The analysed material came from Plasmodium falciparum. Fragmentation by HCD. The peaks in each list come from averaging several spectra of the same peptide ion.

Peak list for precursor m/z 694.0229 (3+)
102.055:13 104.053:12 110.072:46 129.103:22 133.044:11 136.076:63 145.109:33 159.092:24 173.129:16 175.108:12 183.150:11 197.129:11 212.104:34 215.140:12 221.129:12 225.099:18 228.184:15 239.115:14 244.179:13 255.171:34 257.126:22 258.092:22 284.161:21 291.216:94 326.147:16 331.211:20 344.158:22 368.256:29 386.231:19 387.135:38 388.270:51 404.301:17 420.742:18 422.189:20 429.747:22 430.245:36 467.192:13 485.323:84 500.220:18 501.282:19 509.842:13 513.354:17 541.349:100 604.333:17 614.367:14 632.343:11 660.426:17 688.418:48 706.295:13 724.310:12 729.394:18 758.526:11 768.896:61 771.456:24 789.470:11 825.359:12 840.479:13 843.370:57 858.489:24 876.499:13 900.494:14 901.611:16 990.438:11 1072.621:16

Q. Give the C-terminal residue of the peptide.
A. Threonine [T].

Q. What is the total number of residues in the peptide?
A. Residues: 17.

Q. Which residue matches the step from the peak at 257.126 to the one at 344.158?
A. With a residue mass of 87.032, serine (S) matches the gap of 87.032.

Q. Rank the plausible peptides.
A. [iTRAQ4plex]-VSPLFTSLTFPC[Carbamidomethyl]EISHT
Confidence in the match: 99%

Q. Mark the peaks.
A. b4 (541.35) | y7 (843.37) | b5 (688.42) | H immonium (110.07) | int PC[Carbamidomethyl]E (387.14) | whole tag (145.11) | b7-H2O (858.49) | b6-H2O (771.46) | y3 (344.16) | y2 (257.13) | b2 (331.21) | y7²⁺ (422.19) | int PC[Carbamidomethyl]EI (500.22) | a5 (660.43) | a4 (513.35) | y3-H2O (326.15) | b9-H2O (1072.62) | y2-H2O (239.12) | b1 (244.18) | y1-H2O (102.06) | b7 (876.50) | y7-H2O (825.36) | int PC[Carbamidomethyl]EISH (724.31) | b6 (789.47) | y8 (990.44) | C(cam) immonium (133.04)

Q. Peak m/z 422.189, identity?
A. The signal at m/z 422.189 is annotated y7²⁺: the last 7 residues (PCEISHT), charge 2+.